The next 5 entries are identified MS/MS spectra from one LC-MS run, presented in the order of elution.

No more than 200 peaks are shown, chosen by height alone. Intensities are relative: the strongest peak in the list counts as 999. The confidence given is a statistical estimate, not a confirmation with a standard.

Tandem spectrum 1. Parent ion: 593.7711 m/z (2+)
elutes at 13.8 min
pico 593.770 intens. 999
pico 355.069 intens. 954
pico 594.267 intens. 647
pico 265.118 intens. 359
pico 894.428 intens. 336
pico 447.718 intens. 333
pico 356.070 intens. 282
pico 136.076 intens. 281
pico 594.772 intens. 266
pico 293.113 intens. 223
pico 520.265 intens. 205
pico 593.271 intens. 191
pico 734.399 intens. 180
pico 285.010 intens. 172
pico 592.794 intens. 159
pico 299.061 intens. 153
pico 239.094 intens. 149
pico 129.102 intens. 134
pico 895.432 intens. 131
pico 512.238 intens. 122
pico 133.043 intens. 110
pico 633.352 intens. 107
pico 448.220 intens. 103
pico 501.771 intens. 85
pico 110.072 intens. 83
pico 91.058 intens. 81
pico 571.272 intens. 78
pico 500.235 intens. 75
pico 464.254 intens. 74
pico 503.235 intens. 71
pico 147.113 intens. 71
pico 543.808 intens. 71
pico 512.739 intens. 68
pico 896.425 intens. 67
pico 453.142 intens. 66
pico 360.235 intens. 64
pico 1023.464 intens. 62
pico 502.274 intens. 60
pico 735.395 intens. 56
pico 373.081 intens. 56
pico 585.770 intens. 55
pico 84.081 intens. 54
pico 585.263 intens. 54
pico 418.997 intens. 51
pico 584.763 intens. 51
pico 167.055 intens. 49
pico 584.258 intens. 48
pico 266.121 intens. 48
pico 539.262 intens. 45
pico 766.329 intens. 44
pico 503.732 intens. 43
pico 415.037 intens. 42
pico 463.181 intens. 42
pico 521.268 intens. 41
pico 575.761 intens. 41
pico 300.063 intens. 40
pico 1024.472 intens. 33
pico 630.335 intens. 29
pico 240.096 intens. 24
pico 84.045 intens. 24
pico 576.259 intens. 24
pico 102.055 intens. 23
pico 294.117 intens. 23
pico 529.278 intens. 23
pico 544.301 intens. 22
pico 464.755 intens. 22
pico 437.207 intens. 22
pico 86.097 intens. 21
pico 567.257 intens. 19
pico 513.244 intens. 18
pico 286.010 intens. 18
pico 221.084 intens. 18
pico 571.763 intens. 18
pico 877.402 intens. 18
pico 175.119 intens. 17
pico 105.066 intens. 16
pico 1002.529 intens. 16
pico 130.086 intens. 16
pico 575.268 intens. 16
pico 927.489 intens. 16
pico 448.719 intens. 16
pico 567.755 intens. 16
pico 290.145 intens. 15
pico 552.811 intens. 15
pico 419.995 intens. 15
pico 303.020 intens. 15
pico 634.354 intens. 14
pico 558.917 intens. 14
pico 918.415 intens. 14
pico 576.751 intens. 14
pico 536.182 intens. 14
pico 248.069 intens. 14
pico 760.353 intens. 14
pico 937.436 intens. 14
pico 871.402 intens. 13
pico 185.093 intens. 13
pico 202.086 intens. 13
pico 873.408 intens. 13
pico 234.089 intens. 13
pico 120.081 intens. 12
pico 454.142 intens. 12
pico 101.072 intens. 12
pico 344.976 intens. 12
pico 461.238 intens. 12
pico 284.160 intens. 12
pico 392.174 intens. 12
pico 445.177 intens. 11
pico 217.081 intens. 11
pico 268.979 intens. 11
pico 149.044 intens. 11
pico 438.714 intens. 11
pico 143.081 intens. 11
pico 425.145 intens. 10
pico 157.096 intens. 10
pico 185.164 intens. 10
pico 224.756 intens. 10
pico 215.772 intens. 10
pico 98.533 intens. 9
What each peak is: Imm-E-18 = 84.045, Imm-K-17 = 84.081, Imm-L/I = 86.097, Imm-E = 102.055, y1-18 = 129.102, y1-17 = 130.086, Imm-C(cam) = 133.043, Imm-Y = 136.076, y1 = 147.113, a2 = 265.118, a2 isotope = 266.121, b2 = 293.113, b2 isotope = 294.117, y3 = 360.235, a3 = 425.145, y7-18^2 = 438.714, y7^2 = 447.718, y7^2 isotope = 448.220, y7^2 2nd isotope = 448.719, b3 = 453.142, b3 isotope = 454.142, y4-17 = 503.235, y8^2 = 512.238, y8^2 isotope = 512.739, y8^2 2nd isotope = 513.244, y4 = 520.265, y4 isotope = 521.268, b4-18 = 536.182, parent-18^2 = 584.763, parent-17^2 = 585.263, parent^2 = 593.770, parent^2 isotope = 594.267, parent^2 2nd isotope = 594.772, y5 = 633.352, y5 isotope = 634.354, y6 = 734.399, y7-17 = 877.402, y7 = 894.428, y7 isotope = 895.432, y8 = 1023.464, y8 isotope = 1024.472
Candidates, best first: {"YEC(cam)TIC(cam)GRK": "confident"}
Modifications: carbamidomethylation on C3 and carbamidomethylation on C6 | Mass error: +0.5 ppm | Residues whose order the peaks leave open: G7-R8

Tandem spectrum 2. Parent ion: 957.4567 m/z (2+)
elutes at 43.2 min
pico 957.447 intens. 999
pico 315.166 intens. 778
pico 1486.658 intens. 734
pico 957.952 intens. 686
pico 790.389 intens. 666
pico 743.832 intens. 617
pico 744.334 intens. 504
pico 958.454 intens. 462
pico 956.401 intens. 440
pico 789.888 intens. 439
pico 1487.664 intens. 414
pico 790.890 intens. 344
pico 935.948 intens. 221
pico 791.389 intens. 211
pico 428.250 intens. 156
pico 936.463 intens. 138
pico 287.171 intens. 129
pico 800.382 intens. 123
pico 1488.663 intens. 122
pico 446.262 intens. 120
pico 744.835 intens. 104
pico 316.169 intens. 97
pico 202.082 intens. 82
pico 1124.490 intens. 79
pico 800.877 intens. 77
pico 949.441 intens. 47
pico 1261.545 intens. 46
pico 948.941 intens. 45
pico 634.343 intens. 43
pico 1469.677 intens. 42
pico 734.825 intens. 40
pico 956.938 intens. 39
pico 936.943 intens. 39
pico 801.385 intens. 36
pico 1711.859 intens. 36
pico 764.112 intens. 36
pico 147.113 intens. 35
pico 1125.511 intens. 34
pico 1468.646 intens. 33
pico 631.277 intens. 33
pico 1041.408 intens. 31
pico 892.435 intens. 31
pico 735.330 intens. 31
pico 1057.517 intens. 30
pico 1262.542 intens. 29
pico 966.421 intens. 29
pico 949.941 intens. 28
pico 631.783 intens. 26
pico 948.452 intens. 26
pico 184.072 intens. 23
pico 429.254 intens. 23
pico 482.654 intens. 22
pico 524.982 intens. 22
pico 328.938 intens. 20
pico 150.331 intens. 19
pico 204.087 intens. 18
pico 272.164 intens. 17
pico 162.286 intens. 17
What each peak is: y1 = 147.113, b2-18 = 184.072, b2 = 202.082, a3 = 287.171, b3 = 315.166, b3 isotope = 316.169, b4 = 428.250, b4 isotope = 429.254, y4 = 446.262, y12^2 = 631.277, y12^2 isotope = 631.783, y6 = 634.343, b14^2 = 734.825, b14^2 isotope = 735.330, y14^2 = 743.832, y14^2 isotope = 744.334, y14^2 2nd isotope = 744.835, y15^2 = 800.382, y15^2 isotope = 800.877, y15^2 2nd isotope = 801.385, y17^2 = 892.435, parent-18^2 = 948.452, parent-17^2 = 948.941, parent-17^2 isotope = 949.441, parent-17^2 2nd isotope = 949.941, parent^2 = 957.447, parent^2 isotope = 957.952, parent^2 2nd isotope = 958.454, y9 = 966.421, y11 = 1124.490, y12 = 1261.545, y12 isotope = 1262.542, b14 = 1468.646, y14 = 1486.658, y14 isotope = 1487.664, y14 2nd isotope = 1488.663
Candidates, best first: {"(carb)-SALIPQHSAGC(cam)DSTPTTK": "confident"}
Modifications: carbamylation on the N-terminus and carbamidomethylation on C11 | Mass error: +2.1 ppm | Residues whose order the peaks leave open: P5-Q6, S8-A9, G10-D12, S13-T14, P15-T17

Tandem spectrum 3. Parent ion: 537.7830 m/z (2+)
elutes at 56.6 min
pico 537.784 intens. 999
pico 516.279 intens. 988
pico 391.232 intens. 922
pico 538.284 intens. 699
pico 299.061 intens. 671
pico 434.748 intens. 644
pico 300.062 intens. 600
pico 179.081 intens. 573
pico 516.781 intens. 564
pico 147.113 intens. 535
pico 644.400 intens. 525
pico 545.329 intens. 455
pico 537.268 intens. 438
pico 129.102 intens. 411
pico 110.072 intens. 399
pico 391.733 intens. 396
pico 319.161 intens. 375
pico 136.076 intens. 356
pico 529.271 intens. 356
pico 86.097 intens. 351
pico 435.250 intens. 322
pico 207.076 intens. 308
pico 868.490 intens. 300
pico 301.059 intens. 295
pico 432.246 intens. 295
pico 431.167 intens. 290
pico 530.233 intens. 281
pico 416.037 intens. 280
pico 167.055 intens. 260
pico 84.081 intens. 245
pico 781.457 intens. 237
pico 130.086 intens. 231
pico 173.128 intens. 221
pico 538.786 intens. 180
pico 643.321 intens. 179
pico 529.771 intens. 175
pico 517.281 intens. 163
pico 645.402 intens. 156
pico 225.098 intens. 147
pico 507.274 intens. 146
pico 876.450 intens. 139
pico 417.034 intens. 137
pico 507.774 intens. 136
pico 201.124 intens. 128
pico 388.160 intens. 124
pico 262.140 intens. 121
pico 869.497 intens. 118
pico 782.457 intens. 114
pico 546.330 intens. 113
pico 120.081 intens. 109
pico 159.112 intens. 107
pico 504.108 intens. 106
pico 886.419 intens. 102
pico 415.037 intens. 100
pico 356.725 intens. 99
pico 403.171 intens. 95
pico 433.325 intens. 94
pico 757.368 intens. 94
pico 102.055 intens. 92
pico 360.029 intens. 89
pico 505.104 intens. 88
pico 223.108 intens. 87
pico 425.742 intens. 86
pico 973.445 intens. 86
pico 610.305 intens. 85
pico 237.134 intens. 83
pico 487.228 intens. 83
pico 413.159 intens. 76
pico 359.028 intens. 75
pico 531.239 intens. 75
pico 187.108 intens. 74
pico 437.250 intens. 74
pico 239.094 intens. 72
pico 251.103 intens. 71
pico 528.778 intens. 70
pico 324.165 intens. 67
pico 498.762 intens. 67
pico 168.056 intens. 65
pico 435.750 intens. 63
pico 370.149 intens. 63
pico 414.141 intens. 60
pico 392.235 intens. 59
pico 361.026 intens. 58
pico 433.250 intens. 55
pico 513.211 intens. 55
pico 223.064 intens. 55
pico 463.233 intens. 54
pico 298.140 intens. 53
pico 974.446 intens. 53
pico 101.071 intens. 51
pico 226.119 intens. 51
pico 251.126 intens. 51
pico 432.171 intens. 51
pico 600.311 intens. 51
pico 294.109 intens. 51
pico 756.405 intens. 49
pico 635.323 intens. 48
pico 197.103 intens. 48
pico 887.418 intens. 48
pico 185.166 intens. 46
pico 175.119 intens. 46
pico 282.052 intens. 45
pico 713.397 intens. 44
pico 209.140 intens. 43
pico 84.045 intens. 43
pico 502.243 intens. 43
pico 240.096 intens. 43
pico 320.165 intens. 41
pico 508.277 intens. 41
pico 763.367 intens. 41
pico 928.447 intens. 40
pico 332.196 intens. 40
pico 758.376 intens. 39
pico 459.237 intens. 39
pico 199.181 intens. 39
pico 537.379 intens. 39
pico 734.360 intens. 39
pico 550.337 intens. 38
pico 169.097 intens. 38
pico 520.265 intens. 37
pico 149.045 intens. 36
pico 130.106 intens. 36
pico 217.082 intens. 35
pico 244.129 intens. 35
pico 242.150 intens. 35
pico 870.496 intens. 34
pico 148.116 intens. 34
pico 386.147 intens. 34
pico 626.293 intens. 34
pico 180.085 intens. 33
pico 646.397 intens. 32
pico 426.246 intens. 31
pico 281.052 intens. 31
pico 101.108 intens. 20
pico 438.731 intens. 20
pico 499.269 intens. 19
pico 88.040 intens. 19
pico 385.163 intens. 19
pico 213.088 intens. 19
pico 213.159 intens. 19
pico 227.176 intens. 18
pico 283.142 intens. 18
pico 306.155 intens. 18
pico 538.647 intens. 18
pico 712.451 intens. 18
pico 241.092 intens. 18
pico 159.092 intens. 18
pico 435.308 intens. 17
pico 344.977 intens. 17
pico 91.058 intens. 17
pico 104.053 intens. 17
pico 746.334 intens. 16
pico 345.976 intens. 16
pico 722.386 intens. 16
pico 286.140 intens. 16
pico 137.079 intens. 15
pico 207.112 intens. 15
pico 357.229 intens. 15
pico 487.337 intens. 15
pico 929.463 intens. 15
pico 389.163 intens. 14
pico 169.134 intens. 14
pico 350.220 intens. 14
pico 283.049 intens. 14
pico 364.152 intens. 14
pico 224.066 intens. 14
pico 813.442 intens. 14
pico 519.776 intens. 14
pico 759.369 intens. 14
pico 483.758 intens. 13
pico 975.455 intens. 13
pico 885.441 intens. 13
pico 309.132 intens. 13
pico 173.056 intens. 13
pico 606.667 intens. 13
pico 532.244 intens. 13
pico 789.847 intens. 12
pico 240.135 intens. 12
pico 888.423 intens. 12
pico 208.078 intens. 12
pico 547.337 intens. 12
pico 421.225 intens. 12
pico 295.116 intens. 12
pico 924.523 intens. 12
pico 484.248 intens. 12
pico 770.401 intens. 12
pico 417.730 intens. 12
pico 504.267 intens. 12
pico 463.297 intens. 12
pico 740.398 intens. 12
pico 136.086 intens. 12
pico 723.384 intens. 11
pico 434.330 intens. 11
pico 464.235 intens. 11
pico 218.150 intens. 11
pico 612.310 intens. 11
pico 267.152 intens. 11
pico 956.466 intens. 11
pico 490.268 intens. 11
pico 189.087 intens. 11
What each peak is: Imm-K-17 = 84.081, Imm-L/I = 86.097, Imm-D = 88.040, Imm-K = 101.108, Imm-H = 110.072, y1-18 = 129.102, y1-17 = 130.086, y1-18 isotope = 130.106, Imm-Y = 136.076, Imm-Y isotope = 137.079, y1 = 147.113, y1 isotope = 148.116, internal-GD = 173.056, a1 = 179.081, a1 isotope = 180.085, internal-VI-28 = 185.166, internal-SH-28 = 197.103, internal-IL-28 = 199.181, b1 = 207.076, b1 isotope = 208.078, internal-HV-28 = 209.140, internal-VI = 213.159, internal-SH = 225.098, internal-IL = 227.176, internal-HV = 237.134, y2-18 = 244.129, y2 = 262.140, internal-LGD = 286.140, b2 = 294.109, internal-SHV-18 = 306.155, y3 = 319.161, y3 isotope = 320.165, internal-SHV = 324.165, internal-HVI = 350.220, y7^2 = 391.232, y7^2 isotope = 391.733, y7^2 2nd isotope = 392.235, a3 = 403.171, b3-18 = 413.159, y8-18^2 = 425.742, y8-18^2 isotope = 426.246, b3 = 431.167, b3 isotope = 432.171, y4 = 432.246, y4 isotope = 433.250, y8^2 = 434.748, y8^2 isotope = 435.250, y8^2 2nd isotope = 435.750, internal-SHVI = 437.250, a4 = 502.243, parent-18^2 = 528.778, parent-17^2 = 529.271, parent-17^2 isotope = 529.771, b4 = 530.233, b4 isotope = 531.239, b4 2nd isotope = 532.244, parent^2 = 537.784, parent^2 isotope = 538.284, parent^2 2nd isotope = 538.786, y5 = 545.329, y5 isotope = 546.330, y5 2nd isotope = 547.337, b5 = 643.321, y6 = 644.400, y6 isotope = 645.402, b6 = 756.405, y7 = 781.457, y7 isotope = 782.457, y8 = 868.490, y8 isotope = 869.497, y8 2nd isotope = 870.496, b8 = 928.447
Candidates, best first: {"(carb)-YSHVILGDK": "confident"}
Modifications: carbamylation on the N-terminus | Mass error: +0.8 ppm | Residues whose order the peaks leave open: none

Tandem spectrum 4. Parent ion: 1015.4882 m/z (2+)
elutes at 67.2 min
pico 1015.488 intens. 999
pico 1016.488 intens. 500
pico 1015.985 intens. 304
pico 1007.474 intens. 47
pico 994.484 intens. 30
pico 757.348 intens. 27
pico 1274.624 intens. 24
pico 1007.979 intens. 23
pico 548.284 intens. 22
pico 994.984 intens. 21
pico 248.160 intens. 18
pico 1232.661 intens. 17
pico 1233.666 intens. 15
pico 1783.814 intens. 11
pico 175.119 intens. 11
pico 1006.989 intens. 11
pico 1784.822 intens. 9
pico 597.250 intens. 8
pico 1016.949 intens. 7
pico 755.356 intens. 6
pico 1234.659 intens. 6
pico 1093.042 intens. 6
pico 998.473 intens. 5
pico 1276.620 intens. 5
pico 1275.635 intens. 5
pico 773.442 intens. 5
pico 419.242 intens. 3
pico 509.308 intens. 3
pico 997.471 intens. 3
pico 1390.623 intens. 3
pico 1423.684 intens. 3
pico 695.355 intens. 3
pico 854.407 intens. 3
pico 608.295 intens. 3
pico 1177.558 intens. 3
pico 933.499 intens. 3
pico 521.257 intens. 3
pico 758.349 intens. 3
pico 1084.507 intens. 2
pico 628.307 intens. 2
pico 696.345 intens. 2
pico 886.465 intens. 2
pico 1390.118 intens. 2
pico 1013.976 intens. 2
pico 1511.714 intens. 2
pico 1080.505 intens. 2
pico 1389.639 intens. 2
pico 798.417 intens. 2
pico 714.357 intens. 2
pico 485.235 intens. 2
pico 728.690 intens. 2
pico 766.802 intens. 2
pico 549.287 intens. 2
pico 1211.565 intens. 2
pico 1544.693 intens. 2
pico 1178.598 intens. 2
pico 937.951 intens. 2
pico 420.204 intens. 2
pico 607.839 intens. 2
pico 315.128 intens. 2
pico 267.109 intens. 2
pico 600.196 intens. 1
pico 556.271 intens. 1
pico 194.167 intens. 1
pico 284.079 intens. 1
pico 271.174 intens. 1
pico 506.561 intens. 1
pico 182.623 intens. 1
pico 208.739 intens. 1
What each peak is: y2 = 248.160, y4 = 420.204, y5 = 521.257, y6 = 608.295, y7 = 755.356, y8 = 854.407, y17^2 = 937.951, parent-17^2 = 1006.989, parent^2 = 1015.488, parent^2 isotope = 1015.985, parent^2 2nd isotope = 1016.488, y10 = 1080.505, y11 = 1177.558, y12 = 1274.624, y12 isotope = 1275.635
Candidates, best first: {"(ac)-IERGEEPPPEVFSTGDTK": "confident"}
Modifications: acetylation on the N-terminus | Mass error: -1.1 ppm | Residues whose order the peaks leave open: E2-E6, P9-E10, G15-D16, T17-K18

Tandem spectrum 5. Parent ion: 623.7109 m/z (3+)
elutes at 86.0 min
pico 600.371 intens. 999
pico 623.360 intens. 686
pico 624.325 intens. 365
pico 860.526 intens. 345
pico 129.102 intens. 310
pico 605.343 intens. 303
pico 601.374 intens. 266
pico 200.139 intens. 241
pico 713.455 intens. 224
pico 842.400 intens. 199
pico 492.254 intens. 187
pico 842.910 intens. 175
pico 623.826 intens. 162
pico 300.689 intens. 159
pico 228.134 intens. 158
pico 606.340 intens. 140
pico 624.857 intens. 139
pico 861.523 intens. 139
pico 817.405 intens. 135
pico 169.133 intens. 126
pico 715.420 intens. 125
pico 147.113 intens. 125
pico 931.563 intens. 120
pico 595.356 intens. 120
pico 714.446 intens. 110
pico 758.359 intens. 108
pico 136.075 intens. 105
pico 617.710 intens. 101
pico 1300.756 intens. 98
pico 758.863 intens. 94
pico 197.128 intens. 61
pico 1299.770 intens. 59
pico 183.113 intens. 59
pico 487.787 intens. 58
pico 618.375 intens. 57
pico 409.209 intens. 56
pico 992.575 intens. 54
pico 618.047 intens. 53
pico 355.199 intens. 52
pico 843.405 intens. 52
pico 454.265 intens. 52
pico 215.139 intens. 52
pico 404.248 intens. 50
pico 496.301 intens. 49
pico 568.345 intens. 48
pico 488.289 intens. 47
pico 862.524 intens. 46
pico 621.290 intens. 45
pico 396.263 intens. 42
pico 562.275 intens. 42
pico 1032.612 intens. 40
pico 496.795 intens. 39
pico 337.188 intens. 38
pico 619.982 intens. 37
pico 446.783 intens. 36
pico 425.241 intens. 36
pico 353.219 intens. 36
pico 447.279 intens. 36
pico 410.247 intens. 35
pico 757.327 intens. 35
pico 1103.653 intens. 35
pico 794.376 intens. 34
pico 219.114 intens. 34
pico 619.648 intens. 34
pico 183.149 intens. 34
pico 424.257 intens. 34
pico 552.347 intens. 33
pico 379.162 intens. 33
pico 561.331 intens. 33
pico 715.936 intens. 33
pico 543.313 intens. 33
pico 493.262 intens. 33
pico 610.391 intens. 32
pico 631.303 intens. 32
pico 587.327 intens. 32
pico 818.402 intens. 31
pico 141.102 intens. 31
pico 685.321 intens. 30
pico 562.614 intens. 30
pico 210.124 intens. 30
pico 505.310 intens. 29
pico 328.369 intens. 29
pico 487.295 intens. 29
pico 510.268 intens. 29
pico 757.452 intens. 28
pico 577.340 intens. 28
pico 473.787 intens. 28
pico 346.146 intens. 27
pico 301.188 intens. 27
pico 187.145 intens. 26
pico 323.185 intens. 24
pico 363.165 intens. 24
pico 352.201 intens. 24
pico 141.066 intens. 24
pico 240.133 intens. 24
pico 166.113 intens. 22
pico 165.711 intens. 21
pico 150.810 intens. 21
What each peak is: y1-18 = 129.102, y1 = 147.113, internal-PV-28 = 169.133, internal-TI-28 = 187.145, internal-PV = 197.128, a2 = 200.139, b2-18 = 210.124, internal-TI = 215.139, internal-AF = 219.114, b2 = 228.134, y6^2 = 300.689, y6^2 isotope = 301.188, internal-PVSA = 355.199, internal-KPVA = 396.263, y4 = 404.248, b4-18 = 424.257, b4-17 = 425.241, internal-PVSAV = 454.265, b10-18^2 = 496.301, b10-17^2 = 496.795, b10^2 = 505.310, y11-18^2 = 543.313, b5-18 = 552.347, y6 = 600.371, y6 isotope = 601.374, parent-18^3 = 617.710, parent-18^3 isotope = 618.047, y7 = 713.455, y14^2 = 714.446, y8 = 860.526, y8 isotope = 861.523, y8 2nd isotope = 862.524, y9 = 931.563, b10-17 = 992.575, y10 = 1032.612, y11 = 1103.653, y13 = 1299.770
Candidates, best first: {"QVTIKPVATAFLPVSAVK": "confident"}
Modifications: none | Mass error: -1.4 ppm | Residues whose order the peaks leave open: Q1-V2, T3-I4, P6-V7, P13-V14, S15-V17

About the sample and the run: The specimen is from Homo sapiens. Sample conditions: strain: U2OS; treatment: hydroxyurea; time: 2 h; extract: His10-SUMO-2 conjugate purification (denaturing). The protein sample was treated with trypsin for digestion. Peptide fragmentation: HCD.